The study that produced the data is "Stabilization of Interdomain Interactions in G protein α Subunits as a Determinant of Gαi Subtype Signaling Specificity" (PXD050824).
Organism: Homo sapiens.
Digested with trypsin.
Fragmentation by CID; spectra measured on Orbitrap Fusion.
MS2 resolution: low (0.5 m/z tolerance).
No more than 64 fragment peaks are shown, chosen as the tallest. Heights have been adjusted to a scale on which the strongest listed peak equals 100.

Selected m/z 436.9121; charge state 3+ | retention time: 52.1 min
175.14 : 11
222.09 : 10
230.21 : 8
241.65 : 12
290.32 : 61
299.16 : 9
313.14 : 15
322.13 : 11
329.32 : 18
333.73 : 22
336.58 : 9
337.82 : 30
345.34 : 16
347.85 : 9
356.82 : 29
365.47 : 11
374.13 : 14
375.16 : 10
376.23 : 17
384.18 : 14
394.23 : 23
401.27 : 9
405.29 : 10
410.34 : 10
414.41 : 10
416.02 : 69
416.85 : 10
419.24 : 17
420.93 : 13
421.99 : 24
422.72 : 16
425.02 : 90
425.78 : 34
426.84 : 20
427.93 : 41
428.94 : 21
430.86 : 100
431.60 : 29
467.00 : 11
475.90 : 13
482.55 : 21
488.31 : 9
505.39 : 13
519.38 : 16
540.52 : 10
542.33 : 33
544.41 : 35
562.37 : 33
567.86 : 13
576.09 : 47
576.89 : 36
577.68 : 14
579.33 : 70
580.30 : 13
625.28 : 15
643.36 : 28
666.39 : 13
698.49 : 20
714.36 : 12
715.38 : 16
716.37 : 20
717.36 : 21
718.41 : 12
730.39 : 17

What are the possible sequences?
(tmt)-GSPATSPHLGR
Certainty: 99%
Not ruled out: none in contention

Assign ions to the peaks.
y(1) 175.14, y(5)++ 290.32, y(6)++ 333.73, y(3) 345.34, b(2) 374.13, y(7)++ 384.18, b(7)++ 414.41, prec-H2O+++ 430.86, b(4) 542.33, b(10)++ 567.86, y(5) 579.33, y(5) M+1 580.30, b(5) 643.36, y(6) 666.39, b(6) 730.39

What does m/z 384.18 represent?
At m/z 384.18: y(7)++, corresponding to the last 7 residues (TSPHLGR), charge 2+.

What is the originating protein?
Ras and Rab interactor 1 (RIN1, Q13671), residues 332 to 342.

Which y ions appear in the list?
y1, y3, y5, y6 and y7.

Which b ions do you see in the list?
b2, b4, b5, b6, b7 and b10.